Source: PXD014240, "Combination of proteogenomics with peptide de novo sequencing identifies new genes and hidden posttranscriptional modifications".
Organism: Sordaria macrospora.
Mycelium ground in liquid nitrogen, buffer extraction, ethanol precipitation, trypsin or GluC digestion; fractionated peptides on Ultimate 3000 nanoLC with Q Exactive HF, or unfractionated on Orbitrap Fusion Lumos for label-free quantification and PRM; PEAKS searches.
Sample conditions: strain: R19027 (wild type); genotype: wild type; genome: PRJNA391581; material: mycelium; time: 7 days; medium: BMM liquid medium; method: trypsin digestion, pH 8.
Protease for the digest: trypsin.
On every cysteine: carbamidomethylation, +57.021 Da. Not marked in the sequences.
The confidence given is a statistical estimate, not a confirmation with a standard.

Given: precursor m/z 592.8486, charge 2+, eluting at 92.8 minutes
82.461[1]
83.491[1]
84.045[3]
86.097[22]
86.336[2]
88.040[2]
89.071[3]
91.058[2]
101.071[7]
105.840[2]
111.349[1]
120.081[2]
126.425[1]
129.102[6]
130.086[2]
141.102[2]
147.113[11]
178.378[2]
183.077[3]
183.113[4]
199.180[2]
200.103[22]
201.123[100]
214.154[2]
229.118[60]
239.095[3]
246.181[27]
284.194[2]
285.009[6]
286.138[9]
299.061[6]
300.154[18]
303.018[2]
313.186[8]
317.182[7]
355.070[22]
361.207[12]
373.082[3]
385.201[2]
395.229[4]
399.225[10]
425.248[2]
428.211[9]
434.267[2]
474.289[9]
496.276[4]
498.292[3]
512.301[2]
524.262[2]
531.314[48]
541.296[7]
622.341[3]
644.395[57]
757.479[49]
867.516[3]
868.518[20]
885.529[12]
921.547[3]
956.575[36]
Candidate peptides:
* DLAQLLGLDVK (99%)
Mods: none
Chemical formula: C53H93N13O17
Calculated mass: 1183.6812 Da
Bond coverage: 9 of 10
From protein: Large ribosomal subunit protein mL49 (SMACR_08546, A0A8S9A3R5)
Position in protein: 121-131
Measured neutral mass: 1183.683 Da
Explained peaks: 147.113 y1, 246.181 y2, 361.207 y3, 474.289 y4, 531.314 y5, 644.395 y6, 757.479 y7, 885.529 y8, 956.575 y9, 229.118 b2, 300.154 b3, 428.211 b4, 541.296 b5, 129.102 y1-H2O, 130.086 y1-NH3, 868.518 y8-NH3, 434.267 y8-H2O 2+, 88.040 a1, 201.123 a2, 200.103 internal AQ, 284.194 internal LLG, 286.138 internal GLD, 313.186 internal LAQ, 399.225 internal LGLD, 84.045 imm(Q-NH3), 86.097 imm(L/I), 101.071 imm(Q)